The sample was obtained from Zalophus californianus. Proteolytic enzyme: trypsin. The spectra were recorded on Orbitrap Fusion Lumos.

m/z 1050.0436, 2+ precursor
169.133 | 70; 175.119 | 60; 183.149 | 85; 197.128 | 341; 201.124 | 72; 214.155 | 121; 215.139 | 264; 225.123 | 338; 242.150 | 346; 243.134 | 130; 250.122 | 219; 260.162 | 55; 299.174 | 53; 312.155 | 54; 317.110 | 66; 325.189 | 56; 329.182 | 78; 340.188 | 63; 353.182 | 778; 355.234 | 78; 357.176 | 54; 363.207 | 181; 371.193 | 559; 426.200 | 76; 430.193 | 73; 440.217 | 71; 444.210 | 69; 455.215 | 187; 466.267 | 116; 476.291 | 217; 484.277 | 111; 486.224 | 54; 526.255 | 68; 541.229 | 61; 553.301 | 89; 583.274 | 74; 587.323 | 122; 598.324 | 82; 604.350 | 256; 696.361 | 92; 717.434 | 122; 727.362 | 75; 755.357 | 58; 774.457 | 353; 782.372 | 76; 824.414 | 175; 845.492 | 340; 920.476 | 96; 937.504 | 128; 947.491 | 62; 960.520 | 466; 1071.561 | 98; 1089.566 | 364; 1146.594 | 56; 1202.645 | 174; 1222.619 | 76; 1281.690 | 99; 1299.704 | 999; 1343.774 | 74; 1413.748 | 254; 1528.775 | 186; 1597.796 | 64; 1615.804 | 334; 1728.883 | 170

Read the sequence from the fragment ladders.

Precursor (2+) at m/z 1050.0436: neutral mass 2098.073 Da.

y series, C-terminal residue first, counted from water plus a proton (19.018):
y? 250.122: +231.104 = a stretch of undetermined residues
y? 363.207: +113.085 = L/I
y? 476.291: +113.084 = L/I
y? 604.350: +128.059 = Q
y? 717.434: +113.084 = L/I
y? 774.457: +57.023 = G
y? 845.492: +71.035 = A
y? 960.520: +115.028 = D
y? 1089.566: +129.046 = E
y? 1202.645: +113.079 = L/I
y? 1299.704: +97.059 = P
y? 1413.748: +114.044 = N
y? 1528.775: +115.027 = D
y? 1615.804: +87.029 = S
y? 1728.883: +113.079 = L/I
Last y ion to whole peptide (MH+): 370.20 = a stretch of undetermined residues

With a proton (1.007) as the starting point, the b ladder from the N-terminus reads:
b2 243.134: +242.127 = a gap that could be E + L/I, or K + N
b3 371.193: +128.059 = Q
b4 484.277: +113.084 = L/I

Sequence with mass gaps: [242.127]QLSDNPLEDAGLQLL[231.104]. L is written for L/I.

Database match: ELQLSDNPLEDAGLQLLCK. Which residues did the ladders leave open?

- EL: calculated 242.127, observed 242.127
- CK: calculated 231.104, observed 231.104
Total: 2098.062 Da calculated, 2098.073 Da from the precursor.

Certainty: 99%
Peak labels:
201.124	int. LS
214.155	int. LQ-CO
215.139	a2
225.123	b2-H2O
242.150	int. LQ
243.134	b2
250.122	y2
299.174	int. GLQ
317.110	int. SDN
325.189	int. NPL
329.182	int. QLS
340.188	int. PLE
353.182	b3-H2O
355.234	int. LQL
357.176	int. DAGL
363.207	y3
371.193	b3
430.193	int. LSDN
440.217	int. DNPL
444.210	int. QLSD
455.215	int. PLED
466.267	b4-H2O
476.291	y4
484.277	b4
526.255	int. PLEDA
553.301	b5-H2O
583.274	int. PLEDAG
587.323	y5-NH3
604.350	y5
717.434	y6
774.457	y7
782.372	b7-H2O
845.492	y8
960.520	y9
1071.561	y10-H2O
1089.566	y10
1202.645	y11
1281.690	y12-H2O
1299.704	y12
1413.748	y13
1528.775	y14
1597.796	y15-H2O
1615.804	y15
1728.883	y16